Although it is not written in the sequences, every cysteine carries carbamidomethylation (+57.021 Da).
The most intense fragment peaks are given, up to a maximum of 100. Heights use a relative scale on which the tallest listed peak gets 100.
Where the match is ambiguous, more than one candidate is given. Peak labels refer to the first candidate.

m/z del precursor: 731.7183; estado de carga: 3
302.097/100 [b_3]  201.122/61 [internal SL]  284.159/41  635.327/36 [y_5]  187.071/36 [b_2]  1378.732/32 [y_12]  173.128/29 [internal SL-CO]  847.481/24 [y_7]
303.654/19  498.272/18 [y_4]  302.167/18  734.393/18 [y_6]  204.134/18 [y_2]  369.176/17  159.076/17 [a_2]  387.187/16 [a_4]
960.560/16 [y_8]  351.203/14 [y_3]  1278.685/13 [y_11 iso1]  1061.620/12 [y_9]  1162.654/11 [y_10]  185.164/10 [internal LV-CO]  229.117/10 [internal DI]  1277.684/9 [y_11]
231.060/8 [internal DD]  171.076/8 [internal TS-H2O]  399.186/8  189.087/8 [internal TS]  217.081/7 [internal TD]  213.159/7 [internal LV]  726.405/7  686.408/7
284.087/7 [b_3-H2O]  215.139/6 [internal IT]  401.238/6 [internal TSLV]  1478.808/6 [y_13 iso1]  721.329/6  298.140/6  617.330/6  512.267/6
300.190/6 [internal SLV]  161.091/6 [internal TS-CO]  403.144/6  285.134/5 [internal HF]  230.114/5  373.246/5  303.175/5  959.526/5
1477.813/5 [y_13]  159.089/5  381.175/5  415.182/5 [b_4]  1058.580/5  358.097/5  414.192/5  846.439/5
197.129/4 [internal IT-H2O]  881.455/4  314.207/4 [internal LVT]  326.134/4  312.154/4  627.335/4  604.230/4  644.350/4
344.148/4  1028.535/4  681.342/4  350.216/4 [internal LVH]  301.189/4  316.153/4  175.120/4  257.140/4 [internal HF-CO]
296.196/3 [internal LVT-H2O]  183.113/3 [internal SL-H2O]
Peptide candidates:
1. ADDITSLVTDTTLLVHFFGK: 99%
Theoretical neutral mass: 2192.1365 Da
Precursor mass error: -1.6 ppm
Species: Homo sapiens
Precursor neutral mass: 2192.133 Da
Order not shown by the fragments: A1-D2, T5-L7, G19-K20

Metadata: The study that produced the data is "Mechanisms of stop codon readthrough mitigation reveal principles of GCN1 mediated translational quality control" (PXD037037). Species in the dataset: Caenorhabditis elegans and Homo sapiens. Digestion protease: trypsin. Instrument used: Q Exactive HF. Fragmentation used: HCD.